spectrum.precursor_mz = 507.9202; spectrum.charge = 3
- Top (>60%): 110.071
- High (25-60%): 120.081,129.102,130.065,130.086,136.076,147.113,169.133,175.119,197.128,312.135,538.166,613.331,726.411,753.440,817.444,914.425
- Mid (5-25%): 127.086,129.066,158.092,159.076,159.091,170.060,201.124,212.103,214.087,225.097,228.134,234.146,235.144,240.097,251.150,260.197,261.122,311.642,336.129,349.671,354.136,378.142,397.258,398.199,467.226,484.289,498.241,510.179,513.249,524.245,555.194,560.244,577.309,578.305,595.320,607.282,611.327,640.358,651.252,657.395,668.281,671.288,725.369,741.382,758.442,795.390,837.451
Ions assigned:
110.071  Imm-H
129.102  y1-H2O
130.086  y1-NH3
147.113  y1
240.097  b2-H2O
260.197  y2
378.142  b3-NH3
397.258  y3
467.226  int(LESH)
484.289  y4
538.166  b4-NH3
555.194  b4
595.320  y5-H2O
613.331  y5
651.252  b5-NH3
668.281  b5
726.411  y6
837.451  y7-NH3
Proposed peptide: QEHC[Carbamidomethyl]IQLESHLK
Match probability: 0.99
Other candidates: none
Molecular formula: C64H104N20O21S
Monoisotopic mass: 1520.7406 Da
Precursor error: -1.2 ppm
Intensity explained: 35%
Protein's organism: Mus musculus
Neutral mass: 1520.739 Da

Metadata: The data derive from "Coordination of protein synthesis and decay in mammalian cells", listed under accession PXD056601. Taxonomy: Mus musculus. enzyme=trypsin. MS/MS on Orbitrap Exploris 480, fragmentation by HCD.